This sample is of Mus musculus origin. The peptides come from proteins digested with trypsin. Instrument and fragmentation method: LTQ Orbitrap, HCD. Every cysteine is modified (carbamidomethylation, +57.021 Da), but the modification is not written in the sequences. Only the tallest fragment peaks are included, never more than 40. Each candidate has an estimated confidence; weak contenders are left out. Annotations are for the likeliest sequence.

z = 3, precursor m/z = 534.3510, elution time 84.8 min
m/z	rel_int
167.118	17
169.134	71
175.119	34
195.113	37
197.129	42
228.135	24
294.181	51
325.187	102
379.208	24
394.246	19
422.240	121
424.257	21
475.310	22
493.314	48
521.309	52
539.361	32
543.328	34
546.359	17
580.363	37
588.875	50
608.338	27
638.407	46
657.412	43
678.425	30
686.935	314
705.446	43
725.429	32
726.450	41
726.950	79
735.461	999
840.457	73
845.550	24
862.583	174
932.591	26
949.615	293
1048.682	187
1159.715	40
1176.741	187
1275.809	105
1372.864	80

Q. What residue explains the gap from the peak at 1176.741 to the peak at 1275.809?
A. For a gap of 99.068, the match is valine (V), with residue mass 99.068.

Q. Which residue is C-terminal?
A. Arginine, symbol R.

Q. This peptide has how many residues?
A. It has 14 residues.

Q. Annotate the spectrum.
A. {"175.119": "y1 +R", "379.208": "y3 +FG", "539.361": "y4 +K(me2+4)", "862.583": "y7 +PLI", "475.310": "y8^2 +S", "1048.682": "y9 +V", "1176.741": "y10 +Q", "588.875": "y10^2", "1275.809": "y11 +V", "638.407": "y11^2", "1372.864": "y12 +P", "686.935": "y12^2", "735.461": "y13^2 +P", "845.550": "y7-NH3", "1159.715": "y10-NH3", "580.363": "y10-NH3^2", "678.425": "y12-NH3^2", "726.450": "y13-H2O^2", "726.950": "y13-NH3^2", "167.118": "internal PP-CO", "169.134": "internal PV-CO", "195.113": "internal PP", "197.129": "internal PV", "228.135": "internal VQ", "294.181": "internal PPV", "325.187": "internal PVQ", "422.240": "internal PPVQ", "424.257": "internal PVQV", "521.309": "internal PPVQV", "608.338": "internal PPVQVS"}

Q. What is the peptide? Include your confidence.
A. (me2+4)-VPPVQVSPLIK(me2+4)FGR
Estimated confidence: very likely, 90%

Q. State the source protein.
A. ATP synthase F(0) complex subunit e, mitochondrial (Atp5me, Q06185), residues 2 to 15.

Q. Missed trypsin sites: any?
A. No missed cleavages.